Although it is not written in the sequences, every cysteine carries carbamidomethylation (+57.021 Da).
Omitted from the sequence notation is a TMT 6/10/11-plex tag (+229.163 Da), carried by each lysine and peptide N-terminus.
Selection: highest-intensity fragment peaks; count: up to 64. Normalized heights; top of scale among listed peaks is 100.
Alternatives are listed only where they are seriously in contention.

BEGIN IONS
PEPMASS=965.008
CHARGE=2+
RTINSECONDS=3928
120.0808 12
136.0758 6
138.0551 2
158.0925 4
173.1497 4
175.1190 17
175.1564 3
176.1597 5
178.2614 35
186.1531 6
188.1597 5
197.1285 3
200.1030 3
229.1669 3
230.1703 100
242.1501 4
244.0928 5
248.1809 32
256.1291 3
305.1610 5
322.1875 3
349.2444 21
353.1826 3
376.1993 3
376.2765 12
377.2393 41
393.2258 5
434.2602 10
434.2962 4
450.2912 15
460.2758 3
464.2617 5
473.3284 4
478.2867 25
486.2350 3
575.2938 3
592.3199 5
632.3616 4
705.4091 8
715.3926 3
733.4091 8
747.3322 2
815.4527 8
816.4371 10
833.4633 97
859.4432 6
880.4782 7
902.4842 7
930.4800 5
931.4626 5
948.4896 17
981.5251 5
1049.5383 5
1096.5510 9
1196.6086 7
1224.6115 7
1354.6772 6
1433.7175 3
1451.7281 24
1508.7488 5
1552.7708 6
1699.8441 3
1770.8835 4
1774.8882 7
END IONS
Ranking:
1. FTPGTFTN(deam)QIQAAFR 99%
Modifications: deamidation on N8 | Molecular formula: C86[13C]4H134N21[15N]O25 | Theoretical neutral mass: 1927.9995 Da | Neutral mass: 1928.001 Da | Order not shown by the fragments: none
Fragment ions:
- 175.1190: y1
- 322.1875: y2
- 393.2258: y3
- 464.2617: y4
- 592.3199: y5
- 705.4091: y6
- 833.4633: y7
- 948.4896: y8
- 1049.5383: y9
- 1196.6086: y10
- 1354.6772: y12
- 1451.7281: y13
- 1552.7708: y14
- 377.2393: b1
- 478.2867: b2
- 632.3616: b4
- 733.4091: b5
- 880.4782: b6
- 981.5251: b7
- 1096.5510: b8
- 1224.6115: b9
- 158.0925: y1-NH3
- 305.1610: y2-NH3
- 376.1993: y3-NH3
- 575.2938: y5-NH3
- 816.4371: y7-NH3
- 931.4626: y8-NH3
- 1433.7175: y13-H2O
- 460.2758: b2-H2O
- 715.3926: b5-H2O
- 349.2444: a1
- 450.2912: a2
- 200.1030: int. QA
- 242.1501: int. QI
- 244.0928: int. N(deam)Q
- 256.1291: int. TPG
- 120.0808: Imm-F
- 230.1703: tag ion

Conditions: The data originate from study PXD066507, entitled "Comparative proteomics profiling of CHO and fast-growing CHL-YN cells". Sample species: Cricetulus griseus. Sample conditions: tmt channels: CHO-K1-IgG cells, CHL-YN-IgG cells, lung tissue (triplicates); fraction: 12. Proteins were proteolysed with trypsin. Acquisition details: instrument Orbitrap Fusion Lumos, fragmentation HCD.